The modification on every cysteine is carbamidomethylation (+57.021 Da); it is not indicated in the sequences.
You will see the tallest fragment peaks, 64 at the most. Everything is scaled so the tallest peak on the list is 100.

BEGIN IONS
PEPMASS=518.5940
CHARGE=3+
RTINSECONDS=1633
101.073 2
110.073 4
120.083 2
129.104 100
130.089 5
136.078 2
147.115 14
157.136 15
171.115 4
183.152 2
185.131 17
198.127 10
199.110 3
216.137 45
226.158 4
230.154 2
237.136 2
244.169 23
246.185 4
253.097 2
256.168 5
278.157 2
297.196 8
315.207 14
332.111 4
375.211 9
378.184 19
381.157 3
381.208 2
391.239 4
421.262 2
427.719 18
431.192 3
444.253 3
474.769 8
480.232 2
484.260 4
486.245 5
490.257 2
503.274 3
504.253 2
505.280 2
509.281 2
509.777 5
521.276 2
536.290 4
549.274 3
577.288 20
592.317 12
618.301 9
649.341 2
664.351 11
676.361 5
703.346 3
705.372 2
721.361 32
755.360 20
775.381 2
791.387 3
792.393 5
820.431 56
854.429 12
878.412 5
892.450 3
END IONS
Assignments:
m/z 129.10: y1-H2O
m/z 577.29: y5
m/z 147.12: y1
m/z 375.21: b3-H2O
m/z 130.09: y1-NH3
m/z 878.41: b7
m/z 676.36: y6
m/z 246.19: y2
m/z 503.27: b4-H2O
m/z 431.19: b7-NH3²⁺
m/z 791.39: y7
m/z 101.07: immonium Q
m/z 230.15: b2
m/z 490.26: y4
m/z 521.28: b4
m/z 649.34: b5
m/z 136.08: immonium Y
m/z 504.25: b4-NH3
Match: KTYQQNDVSDEVK [fairly confident]
Modifications: none
Probably co-isolated: SKVESNFPK (2+), giving b2 216.14, y2 244.17, b3 315.21, y3 391.24, b4 444.25, y4 505.28, y5 592.32, y6 721.36, y7 820.43

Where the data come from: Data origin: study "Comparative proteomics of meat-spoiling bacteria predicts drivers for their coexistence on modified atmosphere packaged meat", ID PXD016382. The peptides result from digestion with trypsin. Tandem mass spectra were obtained on Q Exactive HF-X by means of HCD fragmentation.